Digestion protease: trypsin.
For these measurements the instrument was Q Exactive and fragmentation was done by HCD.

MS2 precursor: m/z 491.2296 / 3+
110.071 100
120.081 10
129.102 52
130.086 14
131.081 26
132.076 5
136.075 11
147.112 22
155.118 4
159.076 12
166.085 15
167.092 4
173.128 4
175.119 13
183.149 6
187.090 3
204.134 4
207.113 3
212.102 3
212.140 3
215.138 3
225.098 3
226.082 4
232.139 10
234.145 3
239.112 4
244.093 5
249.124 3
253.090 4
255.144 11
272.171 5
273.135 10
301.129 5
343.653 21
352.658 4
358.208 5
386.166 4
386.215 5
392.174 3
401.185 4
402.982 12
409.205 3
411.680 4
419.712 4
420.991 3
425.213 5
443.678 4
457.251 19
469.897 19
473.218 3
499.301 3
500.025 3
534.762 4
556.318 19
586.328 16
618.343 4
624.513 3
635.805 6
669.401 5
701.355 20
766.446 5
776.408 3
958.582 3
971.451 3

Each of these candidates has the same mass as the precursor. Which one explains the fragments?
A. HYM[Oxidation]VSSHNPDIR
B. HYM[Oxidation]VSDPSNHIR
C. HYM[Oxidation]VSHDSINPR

C, i.e. HYM[Oxidation]VSHDSINPR. The b and y ions that match come to 3 for A, 3 for B and 10 for C.

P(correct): 99%
Annotated peaks: 110.07 imm(H); 136.08 imm(Y); 175.12 y1; 255.14 y2-NH3; 272.17 y2; 273.14 a2; 301.13 b2; 386.17 b6++; 386.22 y3; 419.71 y7++; 443.68 b7++; 469.90 precursor-CH4SO+++; 499.30 y4; 586.33 y5; 701.36 y6